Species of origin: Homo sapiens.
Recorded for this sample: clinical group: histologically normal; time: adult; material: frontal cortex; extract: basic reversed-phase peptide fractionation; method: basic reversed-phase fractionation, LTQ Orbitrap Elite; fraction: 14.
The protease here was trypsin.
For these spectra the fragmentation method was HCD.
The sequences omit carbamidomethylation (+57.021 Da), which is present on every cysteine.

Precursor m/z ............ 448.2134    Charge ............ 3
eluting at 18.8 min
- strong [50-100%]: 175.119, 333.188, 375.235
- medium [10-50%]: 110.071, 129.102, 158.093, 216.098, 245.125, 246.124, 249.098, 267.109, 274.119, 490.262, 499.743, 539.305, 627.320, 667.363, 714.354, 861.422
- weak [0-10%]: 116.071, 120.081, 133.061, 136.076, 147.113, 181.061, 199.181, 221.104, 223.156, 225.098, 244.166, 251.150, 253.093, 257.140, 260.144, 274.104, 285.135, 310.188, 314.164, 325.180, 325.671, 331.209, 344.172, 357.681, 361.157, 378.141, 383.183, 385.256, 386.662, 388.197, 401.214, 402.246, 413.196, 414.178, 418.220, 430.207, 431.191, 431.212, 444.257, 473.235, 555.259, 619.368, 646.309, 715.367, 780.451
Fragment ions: 110.071 (immonium H); 120.081 (immonium F); 158.093 (y1-NH3+); 175.119 (y1+); 216.098 (b2+); 225.098 (int(SH)); 249.098 (int(EH-H2O)); 253.093 (int(HN(+0.98))); 257.140 (int(HF-CO)); 267.109 (int(EH)); 285.135 (int(HF)); 314.164 (y5++); 357.681 (y6++); 375.235 (y3+); 414.178 (int(EHF)); 431.212 (y7++); 473.235 (y4-NH3+); 490.262 (y4+); 499.743 (y8++); 555.259 (y9-H2O++); 627.320 (y5+); 714.354 (y6+); 861.422 (y7+)
Sequence: SQEHFSHN(+0.98)TVR [very likely, 90%]
Formula: C56H83N19O20
Precursor error: +9.1 ppm
Cleavages seen: 8 of 10
Taxon: Homo sapiens
Order not shown by the fragments: S1-Q2, T9-V10